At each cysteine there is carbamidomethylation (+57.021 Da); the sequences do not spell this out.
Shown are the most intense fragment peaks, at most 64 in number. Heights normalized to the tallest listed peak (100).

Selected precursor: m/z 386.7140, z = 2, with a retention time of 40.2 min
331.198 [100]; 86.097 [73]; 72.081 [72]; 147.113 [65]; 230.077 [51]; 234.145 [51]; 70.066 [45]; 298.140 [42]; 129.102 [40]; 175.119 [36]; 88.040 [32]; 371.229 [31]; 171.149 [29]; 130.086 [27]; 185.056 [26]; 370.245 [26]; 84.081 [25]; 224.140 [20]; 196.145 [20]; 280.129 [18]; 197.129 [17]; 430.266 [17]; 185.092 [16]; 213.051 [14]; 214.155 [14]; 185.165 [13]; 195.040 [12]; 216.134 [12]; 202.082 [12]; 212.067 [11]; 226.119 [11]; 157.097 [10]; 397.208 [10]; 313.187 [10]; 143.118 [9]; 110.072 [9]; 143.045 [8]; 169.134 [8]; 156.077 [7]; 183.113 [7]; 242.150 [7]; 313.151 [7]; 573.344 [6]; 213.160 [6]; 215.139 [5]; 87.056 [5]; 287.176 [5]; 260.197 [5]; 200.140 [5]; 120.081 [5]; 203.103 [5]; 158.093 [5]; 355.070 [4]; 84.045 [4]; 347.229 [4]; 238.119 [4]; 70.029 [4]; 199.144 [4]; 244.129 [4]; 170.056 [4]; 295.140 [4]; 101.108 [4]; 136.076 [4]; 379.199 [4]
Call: DNIVPSK
Est. probability: 95%
Modified residues: none
Chemical formula: C33H57N9O12
Calculated monoisotopic mass: 771.4127 Da
Error: +1.0 ppm
Intensity explained: 63%
Bonds covered: 5 of 6
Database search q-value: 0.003
Labelled peaks:
- imm. P, 70.07
- imm. V, 72.08
- imm. K-NH3, 84.08
- imm. L/I, 86.10
- imm. N, 87.06
- a1, 88.04
- imm. K, 101.11
- y1-H2O, 129.10
- y1-NH3, 130.09
- y1, 147.11
- internal PS-CO, 157.10
- internal VP-CO, 169.13
- internal PS, 185.09
- internal IV-CO, 185.17
- internal VP, 197.13
- a2, 202.08
- b2-H2O, 212.07
- b2-NH3, 213.05
- internal IV, 213.16
- y2-H2O, 216.13
- b2, 230.08
- y2, 234.15
- y3-H2O, 313.19
- y3, 331.20
- y4, 430.27

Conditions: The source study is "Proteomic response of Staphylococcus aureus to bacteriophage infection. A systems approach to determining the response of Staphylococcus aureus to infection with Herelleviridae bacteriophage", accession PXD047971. The sample was taken from Staphylococcus aureus. Conditions of this sample: strain: SA191REV (sequence type 239); material: cells; medium: LB. Enzymatic digestion was performed using trypsin. The data come from Q Exactive HF.